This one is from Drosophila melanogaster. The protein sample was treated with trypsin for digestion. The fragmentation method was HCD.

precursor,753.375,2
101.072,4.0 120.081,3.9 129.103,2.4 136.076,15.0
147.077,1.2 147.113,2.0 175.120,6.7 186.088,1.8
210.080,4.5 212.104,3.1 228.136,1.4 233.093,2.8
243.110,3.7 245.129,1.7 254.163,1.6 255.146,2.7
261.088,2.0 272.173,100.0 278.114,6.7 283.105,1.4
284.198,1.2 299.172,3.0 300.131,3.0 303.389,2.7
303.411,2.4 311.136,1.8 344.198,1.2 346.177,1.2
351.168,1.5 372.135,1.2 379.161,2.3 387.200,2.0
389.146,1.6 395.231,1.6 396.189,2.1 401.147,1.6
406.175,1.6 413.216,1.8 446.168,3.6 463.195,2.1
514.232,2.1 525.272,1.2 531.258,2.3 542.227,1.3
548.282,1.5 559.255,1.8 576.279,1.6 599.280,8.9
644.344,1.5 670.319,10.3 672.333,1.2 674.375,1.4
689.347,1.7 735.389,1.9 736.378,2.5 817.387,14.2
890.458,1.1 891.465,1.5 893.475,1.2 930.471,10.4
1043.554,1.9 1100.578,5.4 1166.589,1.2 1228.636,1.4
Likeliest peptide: YNQGLLFAPDDPR (confidence 99%)
Monoisotopic mass: 1504.7310 Da
Explained intensity: 79%
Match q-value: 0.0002
Source protein: NAD kinase 2, mitochondrial (Nadk2, A0A0B4KEG0)
Order taken from the database: Y1-N2, P9-D10
Peak identities:
| m/z | ion |
|---|---|
| 175.12 | y1 |
| 272.17 | y2 |
| 387.20 | y3 |
| 599.28 | y5 |
| 670.32 | y6 |
| 817.39 | y7 |
| 930.47 | y8 |
| 1043.55 | y9 |
| 1100.58 | y10 |
| 1228.64 | y11 |
| 278.11 | b2 |
| 406.18 | b3 |
| 463.20 | b4 |
| 576.28 | b5 |
| 254.16 | y2-H2O |
| 255.15 | y2-NH3 |
| 261.09 | b2-NH3 |
| 389.15 | b3-NH3 |
| 446.17 | b4-NH3 |
| 559.26 | b5-NH3 |
| 672.33 | b6-NH3 |
| 548.28 | a5 |
| 186.09 | int(QG) |
| 243.11 | int(NQ) |
| 284.20 | int(GLL) |
| 299.17 | int(QGL) |
| 300.13 | int(NQG) |
| 413.22 | int(NQGL) |
| 101.07 | imm. Q |
| 120.08 | imm. F |
| 136.08 | imm. Y |